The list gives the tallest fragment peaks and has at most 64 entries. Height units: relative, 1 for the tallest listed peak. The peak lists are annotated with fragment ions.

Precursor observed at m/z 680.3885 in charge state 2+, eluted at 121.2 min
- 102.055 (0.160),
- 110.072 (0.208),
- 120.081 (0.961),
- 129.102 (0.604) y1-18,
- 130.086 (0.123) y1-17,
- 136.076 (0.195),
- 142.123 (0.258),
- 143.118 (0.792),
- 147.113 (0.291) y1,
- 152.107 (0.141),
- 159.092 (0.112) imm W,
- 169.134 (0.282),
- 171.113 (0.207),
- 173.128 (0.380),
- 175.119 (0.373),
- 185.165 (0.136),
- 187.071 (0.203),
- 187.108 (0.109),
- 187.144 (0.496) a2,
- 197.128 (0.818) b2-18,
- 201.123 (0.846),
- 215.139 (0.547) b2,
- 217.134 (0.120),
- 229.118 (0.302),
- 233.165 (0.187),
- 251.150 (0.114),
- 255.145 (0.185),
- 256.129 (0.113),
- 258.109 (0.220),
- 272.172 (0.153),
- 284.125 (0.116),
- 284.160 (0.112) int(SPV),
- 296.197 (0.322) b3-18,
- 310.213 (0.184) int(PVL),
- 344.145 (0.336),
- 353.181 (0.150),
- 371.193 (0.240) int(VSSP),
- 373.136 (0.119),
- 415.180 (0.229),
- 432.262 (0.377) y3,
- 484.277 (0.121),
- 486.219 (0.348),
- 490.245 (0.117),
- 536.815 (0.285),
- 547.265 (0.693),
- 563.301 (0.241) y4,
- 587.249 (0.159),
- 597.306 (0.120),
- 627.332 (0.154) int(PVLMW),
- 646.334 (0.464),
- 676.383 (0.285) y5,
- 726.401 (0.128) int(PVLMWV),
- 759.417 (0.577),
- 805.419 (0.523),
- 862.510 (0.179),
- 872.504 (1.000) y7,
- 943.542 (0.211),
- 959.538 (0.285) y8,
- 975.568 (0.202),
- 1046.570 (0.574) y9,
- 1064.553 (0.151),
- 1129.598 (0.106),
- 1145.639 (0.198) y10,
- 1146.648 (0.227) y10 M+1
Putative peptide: LTVSSPVLMWVK
Reliability: 99%
Mods: none; Precursor error: -0.5 ppm; Matched intensity: 38%; Bond coverage: 8 of 11; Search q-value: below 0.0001; Source protein: Xylulose kinase (xylb, A0A8C4E9E2); Order taken from the database: L1-T2, P6-V7, W10-V11

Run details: Sampled organism(s): Dicentrarchus labrax. Conditions of this sample: material: liver; time: 85 days of feeding. Proteolysis: trypsin. MS used: Q Exactive.